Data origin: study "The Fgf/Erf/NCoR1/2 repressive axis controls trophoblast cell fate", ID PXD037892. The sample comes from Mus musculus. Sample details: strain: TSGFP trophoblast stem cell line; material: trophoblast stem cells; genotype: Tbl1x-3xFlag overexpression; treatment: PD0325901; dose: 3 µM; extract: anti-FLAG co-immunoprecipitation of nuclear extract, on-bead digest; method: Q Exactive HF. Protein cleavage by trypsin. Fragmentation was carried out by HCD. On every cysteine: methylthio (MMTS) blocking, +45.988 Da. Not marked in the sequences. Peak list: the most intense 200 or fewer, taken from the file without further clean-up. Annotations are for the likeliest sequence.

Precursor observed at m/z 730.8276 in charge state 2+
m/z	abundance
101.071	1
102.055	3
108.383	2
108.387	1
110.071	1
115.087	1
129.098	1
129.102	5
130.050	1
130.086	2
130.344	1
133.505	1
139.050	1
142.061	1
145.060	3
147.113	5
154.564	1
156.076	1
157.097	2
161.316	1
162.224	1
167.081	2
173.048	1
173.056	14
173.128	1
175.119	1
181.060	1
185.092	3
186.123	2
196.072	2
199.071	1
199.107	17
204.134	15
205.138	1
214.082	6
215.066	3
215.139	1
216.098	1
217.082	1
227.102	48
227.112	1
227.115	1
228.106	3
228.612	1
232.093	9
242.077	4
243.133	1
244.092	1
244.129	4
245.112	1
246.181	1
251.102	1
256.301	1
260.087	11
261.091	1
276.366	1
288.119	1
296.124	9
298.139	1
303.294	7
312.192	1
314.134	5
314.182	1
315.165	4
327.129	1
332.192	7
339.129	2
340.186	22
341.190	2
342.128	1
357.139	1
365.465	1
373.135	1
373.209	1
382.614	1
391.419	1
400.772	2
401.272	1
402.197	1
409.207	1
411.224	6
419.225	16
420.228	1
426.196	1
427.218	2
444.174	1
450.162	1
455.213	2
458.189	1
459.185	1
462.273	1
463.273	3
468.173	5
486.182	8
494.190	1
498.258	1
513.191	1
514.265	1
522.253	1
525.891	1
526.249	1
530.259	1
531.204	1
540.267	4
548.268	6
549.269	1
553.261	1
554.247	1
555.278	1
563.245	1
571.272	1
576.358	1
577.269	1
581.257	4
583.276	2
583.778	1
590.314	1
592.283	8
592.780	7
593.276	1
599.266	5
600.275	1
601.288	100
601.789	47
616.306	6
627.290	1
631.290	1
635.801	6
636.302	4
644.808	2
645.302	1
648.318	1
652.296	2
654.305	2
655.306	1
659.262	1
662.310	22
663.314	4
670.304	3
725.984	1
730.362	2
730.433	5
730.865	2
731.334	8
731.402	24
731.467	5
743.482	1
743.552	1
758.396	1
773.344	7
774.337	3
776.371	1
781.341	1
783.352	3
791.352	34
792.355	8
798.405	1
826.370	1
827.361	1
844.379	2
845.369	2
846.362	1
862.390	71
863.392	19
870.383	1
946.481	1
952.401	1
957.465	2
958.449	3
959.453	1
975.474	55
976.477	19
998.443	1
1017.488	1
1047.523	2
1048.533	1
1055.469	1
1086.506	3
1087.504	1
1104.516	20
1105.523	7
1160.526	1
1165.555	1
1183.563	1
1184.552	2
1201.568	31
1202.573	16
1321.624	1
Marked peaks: y11^2+ = 601.29; y8 = 862.39; y9 = 975.47; int PE = 227.10; y11^2+ M+1 = 601.79; y7 = 791.35; y11 = 1201.57; int PEL = 340.19; y6 = 662.31; y10 = 1104.52; y8 M+1 = 863.39; y9 M+1 = 976.48; int PE-28 = 199.11; y4 = 419.23; y11 M+1 = 1202.57; y2 = 204.13; b2 = 173.06; b3 = 260.09; int SPE-18 = 296.12; a3 = 232.09; y7 M+1 = 792.36; y11-18^2+ = 592.28; b5 = 486.18; y11-18^2+ M+1 = 592.78; y10 M+1 = 1105.52; y7-18 = 773.34; y3 = 332.19; y12-18^2+ = 635.80; y5 = 548.27; int PELA = 411.22; y1-18 = 129.10; b6 = 599.27; b5-18 = 468.17; y1 = 147.11; int SPE = 314.13; y3-17 = 315.17; b6-18 = 581.26; int PELAE = 540.27; y12-18^2+ M+1 = 636.30; y6 M+1 = 663.31; b3-18 = 242.08; y9-17 = 958.45; int SP = 185.09; y10-18 = 1086.51; int PE M+1 = 228.11; imm E = 102.06; b7 = 670.30; a2 = 145.06; y8-17 = 845.37; y8-18 = 844.38; y2-18 = 186.12; b7-18 = 652.30; y12^2+ = 644.81; b4-18 = 339.13; int SPEL = 427.22; y11-17 = 1184.55; int SP-18 = 167.08; int SP-28 = 157.10; int PEL M+1 = 341.19; y9-18 = 957.47; y1-17 = 130.09; int PELAEN = 654.31; y10-18 M+1 = 1087.50; int EL = 243.13; int EN = 244.09; b4 = 357.14; y4 M+1 = 420.23; a5 = 458.19; a6 = 571.27; int ES = 217.08; y3-18 = 314.18; y11-18 = 1183.56; b8-18 = 781.34; y4-17 = 402.20; int PELAEN M+1 = 655.31; y5-18 = 530.26; int AENE = 444.17; imm Q = 101.07; int EL-28 = 215.14; int ES-18 = 199.07; y9-17 M+1 = 959.45; y5 M+1 = 549.27; b3 M+1 = 261.09; int ENE = 373.14; int SQ = 216.10; b6 M+1 = 600.28; int NESQ = 459.19; y2 M+1 = 205.14
Candidate: DGSPELAENESQGK
Probability: 99%
Chemical formula: C58H93N17O27 | Theoretical neutral mass: 1459.6427 Da | Bond coverage: 12 of 13 | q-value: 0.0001 | Protein match: Zinc finger and BTB domain containing 10 (Zbtb10, E9Q8X5) | Location: 535-548 | Neutral mass: 1459.641 Da